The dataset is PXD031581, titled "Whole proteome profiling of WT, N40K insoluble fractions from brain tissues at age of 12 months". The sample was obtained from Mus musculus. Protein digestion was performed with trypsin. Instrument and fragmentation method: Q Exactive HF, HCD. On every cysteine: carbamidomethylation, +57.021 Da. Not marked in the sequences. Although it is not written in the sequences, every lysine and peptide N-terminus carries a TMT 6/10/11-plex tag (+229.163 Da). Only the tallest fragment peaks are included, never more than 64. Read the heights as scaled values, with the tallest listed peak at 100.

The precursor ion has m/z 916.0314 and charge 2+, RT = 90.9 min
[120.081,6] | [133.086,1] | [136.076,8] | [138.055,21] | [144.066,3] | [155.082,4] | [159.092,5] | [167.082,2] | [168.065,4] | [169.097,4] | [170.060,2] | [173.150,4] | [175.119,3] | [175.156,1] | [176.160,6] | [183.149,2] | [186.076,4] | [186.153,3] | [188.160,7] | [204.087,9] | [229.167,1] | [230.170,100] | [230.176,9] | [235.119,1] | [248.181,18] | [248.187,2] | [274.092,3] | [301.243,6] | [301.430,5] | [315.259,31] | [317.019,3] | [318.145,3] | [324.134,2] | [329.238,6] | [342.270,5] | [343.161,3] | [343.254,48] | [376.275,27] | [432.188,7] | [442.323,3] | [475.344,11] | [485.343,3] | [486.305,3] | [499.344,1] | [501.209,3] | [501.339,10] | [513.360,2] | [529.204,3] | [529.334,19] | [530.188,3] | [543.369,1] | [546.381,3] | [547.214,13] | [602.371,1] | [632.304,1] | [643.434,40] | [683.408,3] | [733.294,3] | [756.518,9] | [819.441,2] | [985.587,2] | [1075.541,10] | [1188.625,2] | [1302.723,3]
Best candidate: IWPGYNDLPAVK (0.99)
Molecular formula: C82[13C]8H137N17[15N]2O21
Calculated mass: 1830.0446 Da
Explained intensity: 68%
Taxon: Mus musculus
Precursor neutral mass: 1830.048 Da
Order not fixed by the main ion series: P3-G4, N6-D7
Peak identities: 136.076 imm(Y), 155.082 internal PG, 159.092 imm(W), 169.097 internal PA, 230.170 intact tag, 315.259 a(1)+, 318.145 internal PGY, 343.161 internal NDL, 343.254 b(1)+, 376.275 y(1)+, 432.188 internal PGYN, 475.344 y(2)+, 501.339 a(2)+, 529.334 b(2)+, 546.381 y(3)+, 547.214 internal PGYND, 643.434 y(4)+, 683.408 b(4)+, 756.518 y(5)+, 985.587 y(7)+, 1075.541 b(7)+, 1188.625 b(8)+, 1302.723 y(10)+